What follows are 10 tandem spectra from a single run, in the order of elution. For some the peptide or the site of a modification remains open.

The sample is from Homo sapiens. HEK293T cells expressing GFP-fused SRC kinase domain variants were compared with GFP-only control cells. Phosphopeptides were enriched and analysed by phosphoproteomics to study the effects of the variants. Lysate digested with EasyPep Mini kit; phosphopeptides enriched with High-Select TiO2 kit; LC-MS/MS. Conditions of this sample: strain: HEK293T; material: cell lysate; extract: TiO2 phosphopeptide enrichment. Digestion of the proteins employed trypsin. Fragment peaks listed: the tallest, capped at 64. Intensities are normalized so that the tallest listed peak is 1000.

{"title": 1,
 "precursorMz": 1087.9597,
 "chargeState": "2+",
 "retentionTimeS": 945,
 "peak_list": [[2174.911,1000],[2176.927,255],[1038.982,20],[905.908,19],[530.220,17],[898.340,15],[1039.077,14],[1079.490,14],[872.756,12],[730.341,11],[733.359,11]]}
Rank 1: YSDEQLNSGRQS(+79.97)PSQNER
Posterior probability: 0.35
Other candidates: YS(+79.97)DEQLNSGRQSPSQNER (0.10); YSDEQLNS(+79.97)GRQSPSQNER (0.10); something else (0.45)
Too few site-determining ions to place the modification firmly.
Ion assignments for the leading candidate:
730.34 y6
1038.98 parent-H3PO4++
2174.91 parent

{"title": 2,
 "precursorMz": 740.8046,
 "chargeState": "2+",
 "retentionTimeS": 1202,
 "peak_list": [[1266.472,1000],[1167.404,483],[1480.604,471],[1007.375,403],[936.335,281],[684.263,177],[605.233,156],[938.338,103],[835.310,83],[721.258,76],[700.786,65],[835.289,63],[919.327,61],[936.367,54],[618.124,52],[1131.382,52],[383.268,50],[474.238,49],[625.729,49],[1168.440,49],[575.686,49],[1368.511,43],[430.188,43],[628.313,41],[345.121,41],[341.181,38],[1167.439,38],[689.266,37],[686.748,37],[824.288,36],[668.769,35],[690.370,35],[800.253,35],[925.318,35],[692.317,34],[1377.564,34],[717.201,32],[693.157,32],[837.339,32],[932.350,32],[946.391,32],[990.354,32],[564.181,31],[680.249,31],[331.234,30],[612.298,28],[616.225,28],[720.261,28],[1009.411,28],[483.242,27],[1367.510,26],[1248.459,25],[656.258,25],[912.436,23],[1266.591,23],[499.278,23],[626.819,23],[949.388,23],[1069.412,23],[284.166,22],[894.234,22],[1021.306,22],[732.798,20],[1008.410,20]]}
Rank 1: ITVC(+57.02)ATDDSY(+79.97)QK
Posterior probability: 0.99
Other candidates: none in contention
Mods: carbamidomethylation on C4 and phosphorylation on Y10; Mass error: -0.4 ppm; Protein's organism: Homo sapiens; Stretches of unproven order: S9-K12
Ion assignments:
474.24 b4
605.23 y4
628.31 b6-H2O
684.26 y11++
720.26 y5
835.29 y6
936.34 y7
990.35 y8-NH3
1007.38 y8
1167.40 y9
1248.46 y10-H2O
1266.47 y10
1367.51 y11
1368.51 y11 M+1
1480.60 parent

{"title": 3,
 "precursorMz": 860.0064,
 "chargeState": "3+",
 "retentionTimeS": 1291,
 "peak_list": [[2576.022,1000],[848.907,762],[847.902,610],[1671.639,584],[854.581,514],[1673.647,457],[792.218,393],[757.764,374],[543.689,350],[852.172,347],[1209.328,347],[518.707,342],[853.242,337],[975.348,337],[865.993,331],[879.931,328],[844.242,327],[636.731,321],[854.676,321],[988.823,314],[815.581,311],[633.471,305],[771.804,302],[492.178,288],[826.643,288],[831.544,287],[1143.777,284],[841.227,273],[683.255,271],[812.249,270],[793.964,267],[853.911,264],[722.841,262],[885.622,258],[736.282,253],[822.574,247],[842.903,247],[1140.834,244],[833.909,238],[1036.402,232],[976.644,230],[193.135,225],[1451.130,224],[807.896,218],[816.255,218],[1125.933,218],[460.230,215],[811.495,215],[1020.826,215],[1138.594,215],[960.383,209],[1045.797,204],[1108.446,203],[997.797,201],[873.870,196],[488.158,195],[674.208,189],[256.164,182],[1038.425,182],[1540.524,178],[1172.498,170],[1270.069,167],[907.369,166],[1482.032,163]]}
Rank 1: VTETSSHDIY(+79.97)EEAEADNEESDK
Posterior probability: 0.55
Other candidates: something else (0.45)
Ion assignments:
518.71 y9++
736.28 b12++
771.80 b13++
907.37 y8
1036.40 y9
1671.64 b14

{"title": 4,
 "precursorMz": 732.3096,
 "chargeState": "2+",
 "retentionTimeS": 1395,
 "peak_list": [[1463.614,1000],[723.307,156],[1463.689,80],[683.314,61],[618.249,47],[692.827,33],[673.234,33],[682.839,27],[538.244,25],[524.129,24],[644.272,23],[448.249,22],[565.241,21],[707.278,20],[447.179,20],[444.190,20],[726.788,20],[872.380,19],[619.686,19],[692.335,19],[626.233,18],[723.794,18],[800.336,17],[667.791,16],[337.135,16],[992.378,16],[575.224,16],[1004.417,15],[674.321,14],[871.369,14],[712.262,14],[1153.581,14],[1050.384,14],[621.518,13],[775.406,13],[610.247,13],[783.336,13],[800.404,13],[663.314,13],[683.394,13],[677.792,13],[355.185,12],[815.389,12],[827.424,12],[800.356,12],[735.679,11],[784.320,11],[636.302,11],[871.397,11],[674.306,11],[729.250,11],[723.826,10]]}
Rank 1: EVC(+57.02)GFAPY(+79.97)ERR
Posterior probability: 0.99
Other candidates: none in contention
Mods: carbamidomethylation on C3 and phosphorylation on Y8; Mass error: -1.2 ppm; Protein's organism: Homo sapiens; Stretches of unproven order: G4-F5, P7-R11
Ion assignments:
538.24 y8++
575.22 b5-H2O
618.25 y9++
667.79 y10++
683.31 parent-H3PO4++
723.31 parent-H2O++
723.79 parent-NH3++
800.34 y5
871.37 y6

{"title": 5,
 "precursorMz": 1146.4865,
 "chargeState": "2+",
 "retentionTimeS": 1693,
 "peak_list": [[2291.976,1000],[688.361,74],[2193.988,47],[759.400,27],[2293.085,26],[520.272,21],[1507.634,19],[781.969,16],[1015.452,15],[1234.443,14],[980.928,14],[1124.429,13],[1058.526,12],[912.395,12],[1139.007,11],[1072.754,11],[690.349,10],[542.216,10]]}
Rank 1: GPEEEEIGS(+79.97)PEPMAAPASASQK
Posterior probability: 0.60
Other candidates: something else (0.40)
Ion assignments:
520.27 y5
688.36 y7
759.40 y8
1058.53 y11
1234.44 b11
2291.98 parent

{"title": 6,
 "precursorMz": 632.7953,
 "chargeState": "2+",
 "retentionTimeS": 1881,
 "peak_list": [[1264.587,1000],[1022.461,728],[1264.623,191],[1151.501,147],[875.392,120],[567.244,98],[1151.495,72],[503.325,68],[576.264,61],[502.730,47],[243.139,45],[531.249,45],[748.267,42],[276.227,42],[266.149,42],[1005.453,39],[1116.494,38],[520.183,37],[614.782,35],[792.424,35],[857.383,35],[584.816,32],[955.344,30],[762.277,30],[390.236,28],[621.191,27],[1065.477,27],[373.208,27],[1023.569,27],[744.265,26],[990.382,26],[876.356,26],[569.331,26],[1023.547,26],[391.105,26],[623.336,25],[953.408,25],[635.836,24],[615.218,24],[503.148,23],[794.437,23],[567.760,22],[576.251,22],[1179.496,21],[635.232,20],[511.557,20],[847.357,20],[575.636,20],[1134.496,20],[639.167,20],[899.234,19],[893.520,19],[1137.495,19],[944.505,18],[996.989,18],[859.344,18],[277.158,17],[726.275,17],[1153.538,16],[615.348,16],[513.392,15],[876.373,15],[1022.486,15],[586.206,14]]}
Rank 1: IEFY(+79.97)ELDKK
Posterior probability: 0.99
Other candidates: none in contention
Mods: phosphorylation on Y4; Mass error: -2.2 ppm; Protein's organism: Homo sapiens; Stretches of unproven order: Y4-E5
Ion assignments:
373.21 y3-NH3
390.24 y3
502.73 y7-H2O++
503.33 y4
567.24 y8-H2O++
576.25 y8++
615.22 b4-H2O
744.27 b5-H2O
762.28 b5
857.38 y6-H2O
875.39 y6
990.38 b7
1022.46 y7
1151.50 y8
1264.59 parent

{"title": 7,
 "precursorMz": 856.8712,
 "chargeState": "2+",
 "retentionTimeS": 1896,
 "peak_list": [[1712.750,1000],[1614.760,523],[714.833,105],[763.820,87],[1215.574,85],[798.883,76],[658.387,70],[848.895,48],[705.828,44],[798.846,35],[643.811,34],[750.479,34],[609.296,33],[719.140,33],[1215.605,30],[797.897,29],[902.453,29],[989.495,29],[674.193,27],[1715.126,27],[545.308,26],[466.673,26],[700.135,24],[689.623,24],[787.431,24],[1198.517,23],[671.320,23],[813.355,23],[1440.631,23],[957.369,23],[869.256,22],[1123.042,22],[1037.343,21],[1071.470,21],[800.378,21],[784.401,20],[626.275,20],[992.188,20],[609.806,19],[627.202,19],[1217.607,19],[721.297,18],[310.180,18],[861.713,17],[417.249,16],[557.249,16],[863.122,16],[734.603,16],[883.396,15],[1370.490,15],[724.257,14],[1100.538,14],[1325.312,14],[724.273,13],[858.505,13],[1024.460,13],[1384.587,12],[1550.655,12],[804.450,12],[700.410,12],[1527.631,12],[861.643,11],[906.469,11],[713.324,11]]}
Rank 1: SVSGS(+79.97)PESDELQELR
Posterior probability: 0.98
Other candidates: none in contention
Mods: phosphorylation on S5; Mass error: -1.4 ppm; Protein's organism: Homo sapiens; Stretches of unproven order: S3-S5, P6-E7, E13-R15
Ion assignments:
417.25 y3
545.31 y4
626.28 b7-H3PO4
658.39 y5
671.32 y12-H3PO4++
714.83 y13-H3PO4++
724.26 b7
763.82 y13++
787.43 y6
813.36 y14++
902.45 y7
957.37 b10-H3PO4
989.50 y8
1037.34 b10-H2O
1100.54 y9-H2O
1198.52 b12-H3PO4
1215.57 y10
1440.63 b14-H3PO4

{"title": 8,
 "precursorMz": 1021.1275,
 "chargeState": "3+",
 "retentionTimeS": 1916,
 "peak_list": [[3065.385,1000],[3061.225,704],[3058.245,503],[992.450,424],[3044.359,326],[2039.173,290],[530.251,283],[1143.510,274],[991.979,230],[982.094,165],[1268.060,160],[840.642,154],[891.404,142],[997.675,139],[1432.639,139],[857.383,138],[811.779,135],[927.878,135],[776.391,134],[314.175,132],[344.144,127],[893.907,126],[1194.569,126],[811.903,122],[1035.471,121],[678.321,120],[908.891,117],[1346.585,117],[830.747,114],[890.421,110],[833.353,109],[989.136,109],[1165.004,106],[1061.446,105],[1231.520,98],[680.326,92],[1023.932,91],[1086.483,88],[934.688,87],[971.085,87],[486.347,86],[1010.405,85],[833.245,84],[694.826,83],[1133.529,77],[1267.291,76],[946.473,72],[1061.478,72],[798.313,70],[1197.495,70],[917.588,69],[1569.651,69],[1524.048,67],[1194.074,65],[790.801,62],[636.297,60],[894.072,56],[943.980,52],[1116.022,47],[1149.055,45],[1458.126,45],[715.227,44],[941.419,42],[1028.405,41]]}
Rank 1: VVDESFVDTSPTGPSSADATTSS(+79.97)EELPKK
Posterior probability: 0.15
Other candidates: VVDESFVDTSPTGPSSADATTS(+79.97)SEELPKK (0.15); VVDESFVDTS(+79.97)PTGPSSADATTSSEELPKK (0.10); VVDESFVDTSPTGPSSADAT(+79.97)TSSEELPKK (0.05); something else (0.55)
Too few site-determining ions to place the modification firmly.
Ion assignments for the leading candidate:
314.18 b3
530.25 b5
776.39 b7
891.40 b8
992.45 b9
1035.47 y20++
1061.48 b10-H2O
1143.51 y22++
1458.13 b28++

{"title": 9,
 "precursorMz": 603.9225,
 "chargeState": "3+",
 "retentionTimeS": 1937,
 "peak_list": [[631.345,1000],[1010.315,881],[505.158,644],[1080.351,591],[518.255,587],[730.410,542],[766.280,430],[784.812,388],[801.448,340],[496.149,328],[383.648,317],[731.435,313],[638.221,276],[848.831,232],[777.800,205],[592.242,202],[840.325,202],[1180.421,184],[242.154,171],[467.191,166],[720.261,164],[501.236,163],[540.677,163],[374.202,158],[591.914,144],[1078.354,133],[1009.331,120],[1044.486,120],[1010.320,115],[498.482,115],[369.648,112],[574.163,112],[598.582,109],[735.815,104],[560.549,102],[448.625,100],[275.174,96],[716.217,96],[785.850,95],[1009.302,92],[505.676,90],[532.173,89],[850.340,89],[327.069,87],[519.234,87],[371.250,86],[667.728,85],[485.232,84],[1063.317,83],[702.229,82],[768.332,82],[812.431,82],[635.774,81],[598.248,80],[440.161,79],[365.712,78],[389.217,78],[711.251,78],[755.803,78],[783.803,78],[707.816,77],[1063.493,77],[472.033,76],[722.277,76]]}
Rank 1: MC(+57.02)IPPS(+79.97)Y(+79.97)ADLGKAAR
Posterior probability: 0.60
Other candidates: something else (0.40)
Ion assignments:
365.71 y7++
598.25 parent-NH3+++
598.58 parent-NH3+++ M+1
730.41 y7
766.28 b6
801.45 y8
1009.30 b7
1044.49 y9
1080.35 b8

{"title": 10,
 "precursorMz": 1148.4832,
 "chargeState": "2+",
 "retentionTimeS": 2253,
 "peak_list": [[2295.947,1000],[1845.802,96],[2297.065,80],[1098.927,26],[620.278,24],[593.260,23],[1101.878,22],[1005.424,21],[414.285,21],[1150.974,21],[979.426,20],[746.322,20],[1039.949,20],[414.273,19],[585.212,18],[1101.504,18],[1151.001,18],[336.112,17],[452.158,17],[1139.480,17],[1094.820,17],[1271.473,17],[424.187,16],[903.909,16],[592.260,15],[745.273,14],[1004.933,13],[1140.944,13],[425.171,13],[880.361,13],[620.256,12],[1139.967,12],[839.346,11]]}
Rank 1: GC(+57.02)AYPAPYLDEYGET(+79.97)DPGLK
Posterior probability: 0.80
Other candidates: GC(+57.02)AYPAPYLDEY(+79.97)GETDPGLK (0.10)
Too few site-determining ions to place the modification firmly.
Protein's organism: Homo sapiens
Ion assignments for the leading candidate:
414.27 y4
452.16 b4
620.26 b6
839.35 y7
880.36 b8
1039.95 y18++
1139.48 parent-H2O++
1139.97 parent-NH3++
2295.95 parent